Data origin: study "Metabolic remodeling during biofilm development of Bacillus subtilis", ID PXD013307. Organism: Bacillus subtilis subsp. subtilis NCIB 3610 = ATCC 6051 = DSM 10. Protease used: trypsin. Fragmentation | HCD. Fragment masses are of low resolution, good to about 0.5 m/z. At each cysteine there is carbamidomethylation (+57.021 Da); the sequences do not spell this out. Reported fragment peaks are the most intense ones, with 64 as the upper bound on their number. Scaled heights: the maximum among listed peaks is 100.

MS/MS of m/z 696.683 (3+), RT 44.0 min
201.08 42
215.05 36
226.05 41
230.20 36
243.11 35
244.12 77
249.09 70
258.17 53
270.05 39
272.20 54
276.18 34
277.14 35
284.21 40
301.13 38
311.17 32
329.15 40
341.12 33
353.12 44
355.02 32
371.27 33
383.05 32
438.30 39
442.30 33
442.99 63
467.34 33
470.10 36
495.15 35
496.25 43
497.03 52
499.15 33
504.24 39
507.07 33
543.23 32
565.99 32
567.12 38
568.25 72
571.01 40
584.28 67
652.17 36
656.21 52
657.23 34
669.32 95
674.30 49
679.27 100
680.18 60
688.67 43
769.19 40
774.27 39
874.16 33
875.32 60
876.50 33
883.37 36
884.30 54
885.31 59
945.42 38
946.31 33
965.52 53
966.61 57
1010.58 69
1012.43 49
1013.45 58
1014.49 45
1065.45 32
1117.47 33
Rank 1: ADRAELLDQMAAEGIEVEK
Chance of being right: 99%
Backbone bonds with an ion: 8 of 18; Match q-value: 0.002; Source protein: Probable ribosomal RNA small subunit methyltransferase B (rsmB, P94464); Protein positions: 189-207; Species: Bacillus subtilis; Order not fixed by the main ion series: A1-E5, L7-D8, A11-E13, G14-I15, E16-V17, E18-K19
Labelled peaks: 272.20 is b5++ | 884.30 is b8+ | 656.21 is b6+ | 1012.43 is b9+ | 674.30 is y6+ | 504.24 is y4+ | 945.42 is y9+ | 276.18 is y2+ | 507.07 is b9++ | 543.23 is b5+